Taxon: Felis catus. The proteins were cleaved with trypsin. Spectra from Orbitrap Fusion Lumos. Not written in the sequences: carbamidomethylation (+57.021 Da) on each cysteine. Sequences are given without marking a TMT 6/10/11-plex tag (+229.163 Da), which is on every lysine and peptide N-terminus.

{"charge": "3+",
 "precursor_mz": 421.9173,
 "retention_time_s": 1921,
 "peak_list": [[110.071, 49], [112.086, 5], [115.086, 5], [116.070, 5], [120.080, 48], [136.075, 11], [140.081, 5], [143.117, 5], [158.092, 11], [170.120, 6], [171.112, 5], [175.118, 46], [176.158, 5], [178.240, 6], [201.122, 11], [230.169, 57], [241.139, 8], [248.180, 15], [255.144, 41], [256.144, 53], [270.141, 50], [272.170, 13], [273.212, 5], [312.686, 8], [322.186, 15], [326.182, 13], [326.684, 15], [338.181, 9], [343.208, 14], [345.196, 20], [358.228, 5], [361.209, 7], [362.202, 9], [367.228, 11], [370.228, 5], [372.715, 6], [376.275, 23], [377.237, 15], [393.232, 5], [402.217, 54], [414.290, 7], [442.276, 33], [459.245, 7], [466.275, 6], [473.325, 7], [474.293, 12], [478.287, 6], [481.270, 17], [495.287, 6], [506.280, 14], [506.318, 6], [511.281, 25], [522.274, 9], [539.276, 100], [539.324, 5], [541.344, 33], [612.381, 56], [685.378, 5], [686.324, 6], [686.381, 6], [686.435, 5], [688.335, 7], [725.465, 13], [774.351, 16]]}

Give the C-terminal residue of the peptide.
R, arginine.

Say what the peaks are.
175.118 -> y1; 272.170 -> y2; 343.208 -> y3; 442.276 -> y4; 541.344 -> y5; 612.381 -> y6; 725.465 -> y7; 345.196 -> b1; 402.217 -> b2; 539.276 -> b3; 270.141 -> b3++; 326.684 -> b4++; 362.202 -> b5++; 158.092 -> y1-NH3; 255.144 -> y2-NH3; 326.182 -> y3-NH3; 511.281 -> a3; 143.117 -> int. AV-CO; 171.112 -> int. AV; 322.186 -> int. HLA; 110.071 -> imm(H); 112.086 -> imm(R-NH3); 230.169 -> intact tag

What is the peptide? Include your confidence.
{"N[+0.9840]GHLAVVAPR": "very strong"}